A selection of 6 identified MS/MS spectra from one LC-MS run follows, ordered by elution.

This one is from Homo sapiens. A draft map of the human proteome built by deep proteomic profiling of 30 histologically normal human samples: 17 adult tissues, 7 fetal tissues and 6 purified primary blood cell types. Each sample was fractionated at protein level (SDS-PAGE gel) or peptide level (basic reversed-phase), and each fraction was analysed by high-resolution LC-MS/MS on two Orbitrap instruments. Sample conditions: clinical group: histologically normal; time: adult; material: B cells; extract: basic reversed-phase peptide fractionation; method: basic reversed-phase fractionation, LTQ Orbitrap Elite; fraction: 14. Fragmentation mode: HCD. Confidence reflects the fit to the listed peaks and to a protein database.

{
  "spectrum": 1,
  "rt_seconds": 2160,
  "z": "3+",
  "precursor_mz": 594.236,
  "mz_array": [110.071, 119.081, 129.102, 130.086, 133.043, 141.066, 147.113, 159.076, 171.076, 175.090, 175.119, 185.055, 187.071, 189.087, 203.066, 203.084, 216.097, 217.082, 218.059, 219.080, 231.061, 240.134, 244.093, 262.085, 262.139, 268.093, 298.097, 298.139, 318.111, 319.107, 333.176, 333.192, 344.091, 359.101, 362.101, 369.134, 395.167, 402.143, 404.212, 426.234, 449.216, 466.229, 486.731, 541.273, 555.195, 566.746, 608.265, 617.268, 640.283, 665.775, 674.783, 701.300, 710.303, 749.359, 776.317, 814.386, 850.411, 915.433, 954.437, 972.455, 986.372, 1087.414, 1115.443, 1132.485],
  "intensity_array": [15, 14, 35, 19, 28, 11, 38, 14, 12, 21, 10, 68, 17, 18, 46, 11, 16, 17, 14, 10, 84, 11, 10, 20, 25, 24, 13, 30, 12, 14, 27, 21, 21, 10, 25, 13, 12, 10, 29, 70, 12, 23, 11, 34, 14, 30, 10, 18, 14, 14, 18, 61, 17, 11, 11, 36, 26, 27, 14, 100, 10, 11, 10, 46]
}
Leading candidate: DDMADTC[Carbamidomethyl]GTIC[Carbamidomethyl]HAADK
Assignment confidence: very high, 99%
Calculated mass: 1779.6862 Da | Bonds covered: 14 of 15 | Residues the ladder does not order: none
Identified fragments:
imm(H)	110.07
y1-H2O	129.10
y1-NH3	130.09
imm(C(cam))	133.04
internal GT-H2O	141.07
y1	147.11
internal GT	159.08
internal MA-CO	175.09
internal AD	187.07
internal DT-CO	189.09
a2	203.07
internal MA	203.08
internal DT	217.08
internal C[Carbamidomethyl]G	218.06
b2	231.06
internal TC[Carbamidomethyl]	262.09
y2	262.14
internal C[Carbamidomethyl]H	298.10
internal DMA	318.11
internal TC[Carbamidomethyl]G	319.11
y3	333.18
b3-H2O	344.09
b3	362.10
internal C[Carbamidomethyl]HA	369.13
internal HAAD	395.17
y4	404.21
y8-H2O 2+	449.22
y9 2+	486.73
y5	541.27
y10 2+	566.75
y11-H2O 2+	608.27
y11 2+	617.27
y12-H2O 2+	665.78
y12 2+	674.78
y6	701.30
y13 2+	710.30
y7	814.39
y8	915.43
y9-H2O	954.44
y9	972.46
y10	1132.49

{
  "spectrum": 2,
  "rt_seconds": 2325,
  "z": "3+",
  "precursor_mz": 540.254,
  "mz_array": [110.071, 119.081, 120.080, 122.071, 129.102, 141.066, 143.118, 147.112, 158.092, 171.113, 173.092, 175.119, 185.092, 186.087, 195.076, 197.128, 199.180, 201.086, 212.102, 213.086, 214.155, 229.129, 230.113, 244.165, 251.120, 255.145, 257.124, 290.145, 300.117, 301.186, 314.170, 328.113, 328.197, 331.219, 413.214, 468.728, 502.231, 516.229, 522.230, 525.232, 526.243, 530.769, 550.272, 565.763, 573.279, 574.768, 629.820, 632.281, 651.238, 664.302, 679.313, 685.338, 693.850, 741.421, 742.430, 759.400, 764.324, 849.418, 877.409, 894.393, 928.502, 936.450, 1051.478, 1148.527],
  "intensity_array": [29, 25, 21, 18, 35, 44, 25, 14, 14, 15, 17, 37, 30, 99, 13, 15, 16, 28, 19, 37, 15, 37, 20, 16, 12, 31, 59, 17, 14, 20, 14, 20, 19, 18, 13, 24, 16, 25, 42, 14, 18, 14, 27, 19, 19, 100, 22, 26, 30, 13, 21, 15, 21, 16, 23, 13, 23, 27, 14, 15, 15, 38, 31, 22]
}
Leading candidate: GGAAVDPDSGLEHSAHV
Assignment confidence: very high, 99%
Calculated mass: 1617.7383 Da | Bonds covered: 11 of 16 | Residues the ladder does not order: G1-A3, G10-L11, S14-A15, H16-V17
Identified fragments:
imm(H)	110.07
a3	158.09
b3	186.09
a4	229.13
y2	255.15
b4	257.12
internal PDS	300.12
internal DPD	328.11
y4	413.21
y9 2+	468.73
y10 2+	526.24
y5	550.27
y11-H2O 2+	565.76
y11 2+	574.77
y12 2+	632.28
y6	679.31
y8	849.42
y9	936.45
y10	1051.48
y11	1148.53

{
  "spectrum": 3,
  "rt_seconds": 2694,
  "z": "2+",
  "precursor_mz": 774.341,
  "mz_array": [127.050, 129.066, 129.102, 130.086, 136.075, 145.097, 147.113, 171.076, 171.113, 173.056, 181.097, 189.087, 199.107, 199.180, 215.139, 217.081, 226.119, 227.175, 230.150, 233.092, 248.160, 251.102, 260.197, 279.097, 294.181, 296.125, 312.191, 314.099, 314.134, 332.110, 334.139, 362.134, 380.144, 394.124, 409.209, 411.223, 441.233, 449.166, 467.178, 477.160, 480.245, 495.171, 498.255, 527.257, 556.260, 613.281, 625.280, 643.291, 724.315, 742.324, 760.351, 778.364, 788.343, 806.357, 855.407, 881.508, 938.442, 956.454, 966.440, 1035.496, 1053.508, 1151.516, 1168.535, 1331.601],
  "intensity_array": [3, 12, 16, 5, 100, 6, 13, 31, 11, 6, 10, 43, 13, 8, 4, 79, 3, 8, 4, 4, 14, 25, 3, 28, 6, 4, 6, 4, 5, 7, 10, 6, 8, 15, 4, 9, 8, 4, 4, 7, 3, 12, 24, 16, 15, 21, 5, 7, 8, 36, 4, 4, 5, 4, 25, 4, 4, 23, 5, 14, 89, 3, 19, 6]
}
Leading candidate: TDYDPTIEDSYTK
Assignment confidence: very high, 99%
Calculated mass: 1546.6675 Da | Bonds covered: 11 of 12 | Residues the ladder does not order: T1-D2
Identified fragments:
y1-H2O	129.10
y1-NH3	130.09
imm(Y)	136.08
y1	147.11
internal PT-CO	171.11
internal PT-H2O	181.10
a2	189.09
internal PT	199.11
internal TI	215.14
b2	217.08
y2-H2O	230.15
internal SY-H2O	233.09
y2	248.16
internal SY	251.10
internal DY	279.10
internal PTI-H2O	294.18
internal DPT-H2O	296.13
internal PTI	312.19
internal EDS-H2O	314.10
internal DPT	314.13
internal EDS	332.11
b3-H2O	362.13
b3	380.14
internal DYD	394.12
y3	411.22
internal PTIE	441.23
a4	467.18
b4-H2O	477.16
y4-H2O	480.25
b4	495.17
y4	498.26
y9 2+	527.26
internal PTIED	556.26
y5	613.28
internal PTIEDS	643.29
y6-H2O	724.32
y6	742.32
a7	778.36
b7-H2O	788.34
b7	806.36
y7	855.41
y8-H2O	938.44
y8	956.45
y9-H2O	1035.50
y9	1053.51
y10-NH3	1151.52
y10	1168.54
y11	1331.60

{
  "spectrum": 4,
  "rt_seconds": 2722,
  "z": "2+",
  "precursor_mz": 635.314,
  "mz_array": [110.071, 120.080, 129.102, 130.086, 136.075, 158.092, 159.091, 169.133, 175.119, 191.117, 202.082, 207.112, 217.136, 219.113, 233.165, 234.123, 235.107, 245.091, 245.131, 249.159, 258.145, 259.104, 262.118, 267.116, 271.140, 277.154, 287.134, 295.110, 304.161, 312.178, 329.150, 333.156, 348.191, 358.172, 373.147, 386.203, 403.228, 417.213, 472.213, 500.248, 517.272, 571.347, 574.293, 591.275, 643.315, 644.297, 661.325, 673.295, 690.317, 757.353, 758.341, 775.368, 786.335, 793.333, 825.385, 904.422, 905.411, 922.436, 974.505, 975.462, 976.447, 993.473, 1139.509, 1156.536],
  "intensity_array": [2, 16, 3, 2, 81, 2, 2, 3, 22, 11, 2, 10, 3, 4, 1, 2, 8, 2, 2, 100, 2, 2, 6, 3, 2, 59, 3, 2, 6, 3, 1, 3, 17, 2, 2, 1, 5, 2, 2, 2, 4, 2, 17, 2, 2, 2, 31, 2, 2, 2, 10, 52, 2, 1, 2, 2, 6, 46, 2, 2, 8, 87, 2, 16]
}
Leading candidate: LYAFNSGNVER
Assignment confidence: very high, 99%
Calculated mass: 1268.6149 Da | Bonds covered: 10 of 10 | Residues the ladder does not order: none
Identified fragments:
imm(F)	120.08
imm(Y)	136.08
y1-NH3	158.09
y1	175.12
internal AF-CO	191.12
internal NS	202.08
internal YA-CO	207.11
internal AF	219.11
internal FN-CO	234.12
internal YA	235.11
a2	249.16
internal NSG	259.10
internal FN	262.12
internal GNV	271.14
b2	277.15
y2-NH3	287.13
y2	304.16
internal AFN	333.16
b3	348.19
internal SGNV	358.17
internal NSGN	373.15
y3-NH3	386.20
y3	403.23
y4-NH3	500.25
y4	517.27
y5	574.29
y6-H2O	643.32
y6-NH3	644.30
y6	661.33
y7-H2O	757.35
y7-NH3	758.34
y7	775.37
y8-H2O	904.42
y8-NH3	905.41
y8	922.44
y9-H2O	975.46
y9-NH3	976.45
y9	993.47
y10-NH3	1139.51
y10	1156.54

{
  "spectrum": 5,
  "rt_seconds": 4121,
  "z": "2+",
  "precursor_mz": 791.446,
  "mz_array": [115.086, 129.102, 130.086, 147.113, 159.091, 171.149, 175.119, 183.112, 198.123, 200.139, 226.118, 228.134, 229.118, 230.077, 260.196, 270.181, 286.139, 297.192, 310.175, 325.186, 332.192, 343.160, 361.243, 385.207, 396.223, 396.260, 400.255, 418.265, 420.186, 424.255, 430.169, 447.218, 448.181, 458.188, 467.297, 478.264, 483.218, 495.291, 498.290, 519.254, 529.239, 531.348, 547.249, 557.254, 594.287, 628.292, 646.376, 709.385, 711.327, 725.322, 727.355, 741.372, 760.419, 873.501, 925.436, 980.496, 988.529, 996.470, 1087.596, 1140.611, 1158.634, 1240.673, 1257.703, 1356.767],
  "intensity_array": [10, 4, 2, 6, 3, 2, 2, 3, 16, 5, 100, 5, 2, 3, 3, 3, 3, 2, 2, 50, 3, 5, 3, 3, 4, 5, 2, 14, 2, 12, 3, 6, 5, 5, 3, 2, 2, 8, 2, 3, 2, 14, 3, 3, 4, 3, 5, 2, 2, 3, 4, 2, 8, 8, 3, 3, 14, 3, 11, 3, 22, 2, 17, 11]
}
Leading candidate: PQVVAVDINDLGTIK
Assignment confidence: very high, 99%
Calculated mass: 1580.8774 Da | Bonds covered: 13 of 14 | Residues the ladder does not order: P1-Q2
Identified fragments:
y1-H2O	129.10
y1-NH3	130.09
y1	147.11
a2	198.12
internal QV-CO	200.14
b2	226.12
internal QV	228.13
internal DI	229.12
internal ND	230.08
y2	260.20
internal VVA	270.18
internal AVD	286.14
a3	297.19
b3	325.19
internal DIN	343.16
y3	361.24
internal VAVD	385.21
a4	396.26
y4-H2O	400.26
y4	418.27
b4	424.26
internal DIND	458.19
a5	467.30
b5-NH3	478.26
b5	495.29
y5	531.35
y6	646.38
b7	709.39
y7	760.42
y8	873.50
y9	988.53
y10	1087.60
y11	1158.63
y12-NH3	1240.67
y12	1257.70
y13	1356.77

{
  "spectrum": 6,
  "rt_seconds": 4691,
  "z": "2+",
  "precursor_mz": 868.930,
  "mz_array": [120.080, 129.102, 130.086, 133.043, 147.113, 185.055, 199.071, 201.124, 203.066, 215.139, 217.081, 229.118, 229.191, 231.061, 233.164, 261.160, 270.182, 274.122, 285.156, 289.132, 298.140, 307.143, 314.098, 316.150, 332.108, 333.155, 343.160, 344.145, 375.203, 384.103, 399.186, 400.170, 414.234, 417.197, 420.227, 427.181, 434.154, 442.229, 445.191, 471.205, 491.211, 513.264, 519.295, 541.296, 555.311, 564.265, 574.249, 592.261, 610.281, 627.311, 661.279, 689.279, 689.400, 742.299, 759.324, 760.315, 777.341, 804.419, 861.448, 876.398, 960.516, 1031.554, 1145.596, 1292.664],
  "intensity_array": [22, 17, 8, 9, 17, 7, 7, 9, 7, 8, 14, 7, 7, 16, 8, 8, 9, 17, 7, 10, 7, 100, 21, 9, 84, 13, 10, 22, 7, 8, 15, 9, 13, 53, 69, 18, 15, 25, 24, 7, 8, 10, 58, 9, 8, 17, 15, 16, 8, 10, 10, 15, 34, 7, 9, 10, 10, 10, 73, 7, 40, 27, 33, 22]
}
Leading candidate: TN[Deamidated]DLFNAVGDGIVLC[Carbamidomethyl]K
Assignment confidence: very high, 99%
Calculated mass: 1735.8451 Da | Bonds covered: 13 of 15 | Residues the ladder does not order: T1-N2, G11-I12
Identified fragments:
imm(F)	120.08
y1-H2O	129.10
y1-NH3	130.09
imm(C(cam))	133.04
y1	147.11
b2-H2O	199.07
internal DL-CO	201.12
internal N[Deamidated]D-CO	203.07
b2	217.08
internal DL	229.12
internal N[Deamidated]D	231.06
internal LF-CO	233.16
internal LF	261.16
internal GIV	270.18
internal LC[Carbamidomethyl]	274.12
internal NAV	285.16
y2-H2O	289.13
y2	307.14
b3-H2O	314.10
b3	332.11
internal FNA	333.16
internal AVGD	343.16
internal N[Deamidated]DL	344.15
internal LFN	375.20
a4	417.20
y3	420.23
b4-H2O	427.18
b4	445.19
internal N[Deamidated]DLF	491.21
y4	519.30
a5	564.27
b5-H2O	574.25
b5	592.26
b6-NH3	689.28
y6	689.40
b7-H2O	759.32
b7-NH3	760.32
b7	777.34
y7	804.42
y8	861.45
y9	960.52
y10	1031.55
y11	1145.60
y12	1292.66